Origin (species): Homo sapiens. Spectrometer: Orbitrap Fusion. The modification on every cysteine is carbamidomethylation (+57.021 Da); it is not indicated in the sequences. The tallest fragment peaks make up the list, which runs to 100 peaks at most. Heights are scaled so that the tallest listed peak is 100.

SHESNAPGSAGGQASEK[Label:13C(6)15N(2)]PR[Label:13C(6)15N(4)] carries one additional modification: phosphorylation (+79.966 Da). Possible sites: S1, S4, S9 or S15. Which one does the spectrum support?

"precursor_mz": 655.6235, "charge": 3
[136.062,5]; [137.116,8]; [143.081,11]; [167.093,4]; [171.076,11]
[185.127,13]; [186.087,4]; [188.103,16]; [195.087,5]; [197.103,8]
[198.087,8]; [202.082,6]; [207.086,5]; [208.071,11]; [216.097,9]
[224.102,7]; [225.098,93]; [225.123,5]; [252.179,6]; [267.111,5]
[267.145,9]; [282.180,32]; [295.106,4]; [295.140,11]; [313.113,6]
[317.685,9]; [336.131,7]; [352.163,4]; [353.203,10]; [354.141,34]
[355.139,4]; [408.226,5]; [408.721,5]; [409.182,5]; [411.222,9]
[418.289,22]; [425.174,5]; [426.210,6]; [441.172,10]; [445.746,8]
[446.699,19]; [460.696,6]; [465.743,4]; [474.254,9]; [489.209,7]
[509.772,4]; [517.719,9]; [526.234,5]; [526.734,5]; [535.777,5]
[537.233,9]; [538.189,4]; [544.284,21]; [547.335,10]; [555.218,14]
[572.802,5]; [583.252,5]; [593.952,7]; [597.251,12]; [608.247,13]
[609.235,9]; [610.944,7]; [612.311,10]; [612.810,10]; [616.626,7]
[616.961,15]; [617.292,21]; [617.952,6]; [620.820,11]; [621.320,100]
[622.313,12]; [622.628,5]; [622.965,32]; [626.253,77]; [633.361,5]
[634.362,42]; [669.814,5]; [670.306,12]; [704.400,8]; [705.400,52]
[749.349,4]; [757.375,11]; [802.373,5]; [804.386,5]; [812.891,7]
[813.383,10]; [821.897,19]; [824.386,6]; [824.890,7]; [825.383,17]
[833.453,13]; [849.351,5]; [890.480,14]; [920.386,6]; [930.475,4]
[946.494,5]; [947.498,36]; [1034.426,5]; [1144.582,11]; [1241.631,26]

The position is S9, as in SHESNAPGS[Phospho]AGGQASEK[Label:13C(6)15N(2)]PR[Label:13C(6)15N(4)]. The assignment to S9 agrees with b5 at 555.218, b6 at 626.253 and y13 2+ at 670.306, while the assignment to S4 does not. S9 fits y5 at 634.362, y6 at 705.400 and y9 at 947.498; the alternative, S15, fails to. The site that agrees with b2 at 225.098, b3 at 354.141 and b6 at 626.253 is S9 and not S1.

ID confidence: 0.99
What each peak is: 185.127 [y1] | 186.087 [int(NA)] | 197.103 [a2] | 202.082 [int(SN)] | 207.086 [b2-H2O] | 225.098 [b2] | 267.111 [int(HE)] | 282.180 [y2] | 317.685 [y5 2+] | 336.131 [b3-H2O] | 353.203 [y6 2+] | 354.141 [b3] | 355.139 [b3 13C] | 408.226 [y7-H2O 2+] | 408.721 [y7-NH3 2+] | 418.289 [y3] | 425.174 [b9-H3PO4 2+] | 441.172 [b4] | 445.746 [y8 2+] | 460.696 [b10-H3PO4 2+] | 465.743 [y9-NH3 2+] | 474.254 [y9 2+] | 489.209 [b11-H3PO4 2+] | 509.772 [y10 2+] | 517.719 [b12-H3PO4 2+] | 538.189 [b11 2+] | 544.284 [y11-H3PO4 2+] | 547.335 [y4] | 555.218 [b5] | 608.247 [b6-H2O] | 621.320 [y13-H3PO4 2+] | 622.965 [precursor-H3PO4 3+] | 626.253 [b6] | 634.362 [y5] | 670.306 [y13 2+] | 705.400 [y6] | 757.375 [y16-H3PO4 2+] | 821.897 [y17-H3PO4 2+] | 833.453 [y7] | 849.351 [b9-H3PO4] | 890.480 [y8] | 920.386 [b10-H3PO4] | 930.475 [y9-NH3] | 947.498 [y9] | 1034.426 [b12-H3PO4] | 1144.582 [y12-H3PO4] | 1241.631 [y13-H3PO4]